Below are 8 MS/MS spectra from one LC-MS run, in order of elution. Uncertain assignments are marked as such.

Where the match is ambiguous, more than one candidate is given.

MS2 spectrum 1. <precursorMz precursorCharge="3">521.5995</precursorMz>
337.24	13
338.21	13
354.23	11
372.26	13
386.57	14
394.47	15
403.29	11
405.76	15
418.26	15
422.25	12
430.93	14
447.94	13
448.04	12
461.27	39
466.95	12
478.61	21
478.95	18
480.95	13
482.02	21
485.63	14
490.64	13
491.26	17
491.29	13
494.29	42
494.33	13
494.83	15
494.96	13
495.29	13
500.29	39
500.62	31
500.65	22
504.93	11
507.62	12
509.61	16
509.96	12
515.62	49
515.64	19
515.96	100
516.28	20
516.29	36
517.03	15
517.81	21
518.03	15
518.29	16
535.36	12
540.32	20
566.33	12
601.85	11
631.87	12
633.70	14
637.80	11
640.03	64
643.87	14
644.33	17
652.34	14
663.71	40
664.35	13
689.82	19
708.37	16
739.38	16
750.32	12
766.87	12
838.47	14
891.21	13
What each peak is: -
Peptide candidates: unidentified

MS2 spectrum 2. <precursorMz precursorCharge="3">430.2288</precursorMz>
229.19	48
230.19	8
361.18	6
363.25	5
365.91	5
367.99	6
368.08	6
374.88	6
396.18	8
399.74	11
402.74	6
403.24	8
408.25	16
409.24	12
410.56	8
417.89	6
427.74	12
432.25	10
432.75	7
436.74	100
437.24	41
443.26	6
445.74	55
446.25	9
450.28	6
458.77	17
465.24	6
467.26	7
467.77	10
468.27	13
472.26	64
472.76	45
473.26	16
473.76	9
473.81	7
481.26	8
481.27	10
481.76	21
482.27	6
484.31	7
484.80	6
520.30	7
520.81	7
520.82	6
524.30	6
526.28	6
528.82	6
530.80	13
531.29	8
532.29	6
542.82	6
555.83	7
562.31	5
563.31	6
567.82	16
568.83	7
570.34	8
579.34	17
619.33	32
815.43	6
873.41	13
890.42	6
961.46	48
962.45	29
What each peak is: y2 (229.19); b3 (408.25); b5 (562.31); b6 (619.33); b9 (890.42); b9(2+) (445.74); b10 (961.46); b10(2+) (481.27); b11(2+) (530.80); b12(2+) (579.34); y5-H2O (468.27); b9-NH3 (873.41); b9-H2O(2+) (436.74); b10-H2O(2+) (472.26); b12-H2O(2+) (570.34); b10 M+1 (962.45)
Peptide candidates: {"RHNPGGPSSAVPL": 0.98}
PTMs: none
Calculated monoisotopic mass: 1287.6684 Da
Explained intensity: 51%
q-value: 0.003
Order taken from the database: R1-N3, P4-G5, P7-S9

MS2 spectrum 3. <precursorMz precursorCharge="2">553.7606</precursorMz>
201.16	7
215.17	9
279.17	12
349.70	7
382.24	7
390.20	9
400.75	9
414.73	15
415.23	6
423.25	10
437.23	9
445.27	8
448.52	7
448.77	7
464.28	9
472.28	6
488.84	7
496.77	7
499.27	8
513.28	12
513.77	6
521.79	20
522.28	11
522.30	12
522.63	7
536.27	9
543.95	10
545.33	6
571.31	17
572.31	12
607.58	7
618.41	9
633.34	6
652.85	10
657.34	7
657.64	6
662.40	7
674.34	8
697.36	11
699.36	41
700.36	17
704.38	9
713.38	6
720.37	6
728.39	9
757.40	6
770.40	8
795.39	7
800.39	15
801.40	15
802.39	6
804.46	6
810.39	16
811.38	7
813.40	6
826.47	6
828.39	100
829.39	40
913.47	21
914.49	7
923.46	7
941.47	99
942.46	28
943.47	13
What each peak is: -
Peptide candidates: unknown

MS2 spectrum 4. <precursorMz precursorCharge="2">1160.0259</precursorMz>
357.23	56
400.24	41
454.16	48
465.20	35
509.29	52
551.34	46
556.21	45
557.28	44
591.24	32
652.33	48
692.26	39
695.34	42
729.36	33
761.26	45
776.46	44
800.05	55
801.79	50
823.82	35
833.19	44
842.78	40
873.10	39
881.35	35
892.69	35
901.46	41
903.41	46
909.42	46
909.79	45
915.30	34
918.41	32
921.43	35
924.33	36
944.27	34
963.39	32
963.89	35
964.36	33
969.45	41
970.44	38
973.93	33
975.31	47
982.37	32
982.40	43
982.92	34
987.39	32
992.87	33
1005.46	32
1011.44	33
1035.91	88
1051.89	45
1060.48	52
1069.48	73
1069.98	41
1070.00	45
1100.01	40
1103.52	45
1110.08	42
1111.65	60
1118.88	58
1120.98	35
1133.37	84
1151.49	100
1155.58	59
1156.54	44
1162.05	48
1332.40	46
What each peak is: -
Peptide candidates: unidentified

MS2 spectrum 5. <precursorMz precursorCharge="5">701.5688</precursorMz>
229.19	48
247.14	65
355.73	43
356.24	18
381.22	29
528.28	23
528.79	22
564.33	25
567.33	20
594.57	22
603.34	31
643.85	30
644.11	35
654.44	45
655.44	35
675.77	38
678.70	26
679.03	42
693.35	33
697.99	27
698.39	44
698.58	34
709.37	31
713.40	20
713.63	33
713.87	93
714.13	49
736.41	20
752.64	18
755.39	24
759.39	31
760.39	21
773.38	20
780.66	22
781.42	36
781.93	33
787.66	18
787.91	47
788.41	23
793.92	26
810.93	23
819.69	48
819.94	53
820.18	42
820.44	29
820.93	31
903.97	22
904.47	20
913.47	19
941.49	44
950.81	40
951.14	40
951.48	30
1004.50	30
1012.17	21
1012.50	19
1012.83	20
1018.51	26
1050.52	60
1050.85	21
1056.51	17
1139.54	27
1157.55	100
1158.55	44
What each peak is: -
Peptide candidates: no reliable match

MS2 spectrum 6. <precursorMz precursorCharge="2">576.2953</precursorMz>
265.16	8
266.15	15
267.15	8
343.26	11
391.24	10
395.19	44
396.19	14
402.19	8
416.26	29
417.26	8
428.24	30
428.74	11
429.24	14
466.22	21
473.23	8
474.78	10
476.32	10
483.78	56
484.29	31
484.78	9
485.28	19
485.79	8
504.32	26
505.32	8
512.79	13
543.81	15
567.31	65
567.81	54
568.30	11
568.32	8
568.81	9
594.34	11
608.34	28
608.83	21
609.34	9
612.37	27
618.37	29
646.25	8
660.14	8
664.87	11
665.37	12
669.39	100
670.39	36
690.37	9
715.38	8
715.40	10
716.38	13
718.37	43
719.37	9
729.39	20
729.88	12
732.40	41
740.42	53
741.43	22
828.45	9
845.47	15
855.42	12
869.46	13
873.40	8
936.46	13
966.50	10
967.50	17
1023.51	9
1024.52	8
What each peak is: y3 (416.26); y5 (612.37); y6 (669.39); y7 (740.42); y8 (869.46); y9 (966.50); y9(2+) (483.78); y10 (1023.51); b9 (873.40); b3-H2O (265.16); b3-NH3 (266.15); b4-NH3 (395.19); b5-NH3 (466.22); b8-H2O (718.37); b9-H2O (855.42); precursor-H2O(2+) (567.31); b4-NH3 M+1 (396.19); y3 M+1 (417.26); y6 M+1 (670.39); y7 M+1 (741.43)
Peptide candidates: {"QGPEAGPVHLF": 0.99}
PTMs: none
Calculated monoisotopic mass: 1150.5771 Da
Explained intensity: 48%
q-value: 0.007
Order taken from the database: P7-V8, L10-F11

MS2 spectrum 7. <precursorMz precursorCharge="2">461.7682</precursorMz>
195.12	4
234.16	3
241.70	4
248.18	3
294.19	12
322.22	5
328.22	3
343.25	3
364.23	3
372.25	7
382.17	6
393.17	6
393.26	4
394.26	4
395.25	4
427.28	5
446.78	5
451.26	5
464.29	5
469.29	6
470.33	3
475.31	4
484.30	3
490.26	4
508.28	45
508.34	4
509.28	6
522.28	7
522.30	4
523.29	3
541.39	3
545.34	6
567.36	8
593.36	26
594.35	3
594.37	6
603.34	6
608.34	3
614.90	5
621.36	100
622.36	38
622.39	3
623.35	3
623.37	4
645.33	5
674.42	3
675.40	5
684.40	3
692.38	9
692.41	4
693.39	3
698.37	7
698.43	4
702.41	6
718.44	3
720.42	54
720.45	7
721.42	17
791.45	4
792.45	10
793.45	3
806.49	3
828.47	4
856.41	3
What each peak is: b2 (195.12); b3 (294.19); b4 (393.17); b5 (508.28); b6 (621.36); b7 (720.42); b8 (791.45); b5-H2O (490.26); b6-H2O (603.34); b7-H2O (702.41); a6 (593.36); a7 (692.38); b6 M+1 (622.36)
Peptide candidates: {"GHVVDIVAL": 0.90}
PTMs: none
Calculated monoisotopic mass: 921.5284 Da
Explained intensity: 57%
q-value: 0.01
Order taken from the database: G1-H2

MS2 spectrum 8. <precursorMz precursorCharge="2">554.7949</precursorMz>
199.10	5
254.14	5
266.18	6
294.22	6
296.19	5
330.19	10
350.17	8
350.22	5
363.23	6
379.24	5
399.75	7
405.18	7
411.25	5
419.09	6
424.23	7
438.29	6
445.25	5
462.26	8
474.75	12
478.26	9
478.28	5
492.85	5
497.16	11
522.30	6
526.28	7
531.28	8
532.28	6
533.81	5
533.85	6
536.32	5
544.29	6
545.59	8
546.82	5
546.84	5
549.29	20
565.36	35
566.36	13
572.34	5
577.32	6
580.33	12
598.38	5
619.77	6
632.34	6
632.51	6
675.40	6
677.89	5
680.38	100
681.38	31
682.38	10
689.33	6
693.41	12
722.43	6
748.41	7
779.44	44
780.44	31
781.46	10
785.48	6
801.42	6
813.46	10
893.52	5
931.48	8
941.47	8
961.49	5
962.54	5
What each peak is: y5 (565.36); y6 (680.38); y7 (779.44); b3 (330.19); b5 (544.29); y9-H2O (961.49); y9-NH3 (962.54); b2-H2O (199.10); b4-H2O (411.25); b5-H2O (526.28); precursor-H2O(2+) (545.59); y5 M+1 (566.36); y6 M+1 (681.38)
Peptide candidates: {"ESLVDFSKAL": 0.80, "other": 0.20}

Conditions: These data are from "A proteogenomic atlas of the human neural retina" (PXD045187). Sampled organism(s): Homo sapiens. Recorded for this sample: material: neural retina; clinical group: healthy (no visual impairment). The protease used was chymotrypsin. Spectra were acquired on timsTOF Pro 2. Fragment masses are of low resolution, good to about 0.5 m/z.